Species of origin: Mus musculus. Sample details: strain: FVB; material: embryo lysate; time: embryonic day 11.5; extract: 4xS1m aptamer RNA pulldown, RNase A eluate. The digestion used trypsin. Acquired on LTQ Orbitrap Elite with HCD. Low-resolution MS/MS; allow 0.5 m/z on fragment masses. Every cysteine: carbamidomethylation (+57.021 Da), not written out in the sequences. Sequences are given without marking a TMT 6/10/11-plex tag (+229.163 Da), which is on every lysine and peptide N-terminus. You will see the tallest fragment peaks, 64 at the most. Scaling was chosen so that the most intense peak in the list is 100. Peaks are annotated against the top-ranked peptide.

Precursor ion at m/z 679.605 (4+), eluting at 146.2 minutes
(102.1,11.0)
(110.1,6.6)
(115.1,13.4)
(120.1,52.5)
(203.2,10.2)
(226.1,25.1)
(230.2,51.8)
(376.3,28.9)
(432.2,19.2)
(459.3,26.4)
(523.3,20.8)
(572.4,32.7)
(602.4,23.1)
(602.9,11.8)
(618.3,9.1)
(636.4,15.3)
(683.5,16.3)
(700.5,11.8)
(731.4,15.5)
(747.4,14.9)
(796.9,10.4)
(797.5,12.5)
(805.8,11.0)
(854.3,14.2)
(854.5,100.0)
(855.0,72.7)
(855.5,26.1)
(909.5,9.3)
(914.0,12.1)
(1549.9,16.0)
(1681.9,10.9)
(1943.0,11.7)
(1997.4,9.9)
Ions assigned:
ion	m/z
imm. F	120.1
y1	376.3
b2	432.2
y2	523.3
b6++	602.4
b3	618.3
y3	636.4
y9-H2O++	683.5
y13+++	700.5
b8++	731.4
b4	747.4
b9++	796.9
b10++	854.5
ID: SDWEVKEEMDFPQLM(ox)K
Estimated probability: 99%
Formula: C113[13C]12H194N23[15N]3O36S2; Theoretical neutral mass: 2714.3904 Da; Matched intensity: 46%; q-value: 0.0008; Source protein: Eukaryotic translation initiation factor 3 subunit D (Eif3d, O70194); Residues: 166-181; Taxon: Mus musculus; Neutral mass: 2714.391 Da